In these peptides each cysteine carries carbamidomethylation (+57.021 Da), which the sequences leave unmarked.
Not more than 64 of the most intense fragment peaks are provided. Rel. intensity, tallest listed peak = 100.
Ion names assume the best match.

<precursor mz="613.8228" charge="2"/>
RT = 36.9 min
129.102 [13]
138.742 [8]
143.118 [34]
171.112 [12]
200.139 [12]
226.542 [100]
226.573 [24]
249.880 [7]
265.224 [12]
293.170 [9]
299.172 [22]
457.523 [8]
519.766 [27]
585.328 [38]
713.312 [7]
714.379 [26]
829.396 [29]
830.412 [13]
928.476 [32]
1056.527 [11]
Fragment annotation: 585.328 [y5], 293.170 [y5(2+)], 714.379 [y6 +E], 829.396 [y7 +D], 928.476 [y8 +V], 1056.527 [y9 +Q], 171.112 [b2 +AV], 299.172 [b3 +Q], 519.766 [y9-18(2+)], 143.118 [a2]
Hits: {"AVQVDEPALRE": 0.99}
PTMs: none | Molecular formula: C52H87N15O19 | Calculated mass: 1225.6303 Da | Mass error: +0.6 ppm | Share of listed intensity explained: 54% | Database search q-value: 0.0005 | Observed mass: 1225.631 Da | Cleavage: one end was not made by the enzyme | Order not shown by the fragments: A1-V2, P7-E11

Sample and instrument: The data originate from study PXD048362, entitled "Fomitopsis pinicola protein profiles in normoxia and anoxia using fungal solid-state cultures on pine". This sample is of Fomitopsis pinicola origin. The digest was prepared with trypsin. The peptides were measured on Orbitrap Exploris 480.